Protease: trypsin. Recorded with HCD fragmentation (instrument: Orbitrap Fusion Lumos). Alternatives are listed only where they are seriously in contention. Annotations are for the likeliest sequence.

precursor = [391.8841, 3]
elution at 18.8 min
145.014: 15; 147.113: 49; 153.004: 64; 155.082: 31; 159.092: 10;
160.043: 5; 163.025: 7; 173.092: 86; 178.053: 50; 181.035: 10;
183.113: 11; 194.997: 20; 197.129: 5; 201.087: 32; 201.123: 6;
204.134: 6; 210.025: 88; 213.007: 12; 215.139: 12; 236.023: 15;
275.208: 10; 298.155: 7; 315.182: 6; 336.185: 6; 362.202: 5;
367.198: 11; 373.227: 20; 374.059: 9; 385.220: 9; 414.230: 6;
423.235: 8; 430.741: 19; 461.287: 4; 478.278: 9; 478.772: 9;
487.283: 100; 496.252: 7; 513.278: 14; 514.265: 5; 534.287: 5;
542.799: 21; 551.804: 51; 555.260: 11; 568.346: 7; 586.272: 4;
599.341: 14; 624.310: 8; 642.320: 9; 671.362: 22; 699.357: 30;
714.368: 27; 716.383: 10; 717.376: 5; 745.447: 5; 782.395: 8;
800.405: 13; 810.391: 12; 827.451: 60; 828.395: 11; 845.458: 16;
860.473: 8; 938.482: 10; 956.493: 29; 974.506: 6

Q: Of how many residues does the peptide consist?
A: Its length is 9 residues.

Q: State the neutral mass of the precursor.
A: With 1.00728 as the proton mass, (m/z − 1.00728) × 3 = 1172.630 Da.

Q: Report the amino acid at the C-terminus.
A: Lysine (K)

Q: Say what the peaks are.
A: 147.113 y1, 275.208 y2, 461.287 y3, 745.447 y5, 373.227 y5^2+, 860.473 y6, 430.741 y6^2+, 487.283 y7^2+, 551.804 y8^2+, 201.087 b2, 514.265 b8^2+, 478.278 y7-H2O^2+, 478.772 y7-NH3^2+, 542.799 y8-H2O^2+, 173.092 a2, 385.220 LDR internal, 513.278 LDRQ internal, 586.272 DRQW internal, 599.341 RQWK internal, 159.092 immonium W

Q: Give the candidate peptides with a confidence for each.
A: AELDRQWKK
Probability correct: 0.99

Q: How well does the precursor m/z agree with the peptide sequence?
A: A theoretical m/z of 391.8840 puts the error at +0.2 ppm.

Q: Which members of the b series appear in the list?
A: b2 and b8.

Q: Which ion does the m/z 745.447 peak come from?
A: The peak at m/z 745.447 is assigned to y5, which represents the last 5 residues (RQWKK), charge 1+.

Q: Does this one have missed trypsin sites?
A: 2, after R5 and K8.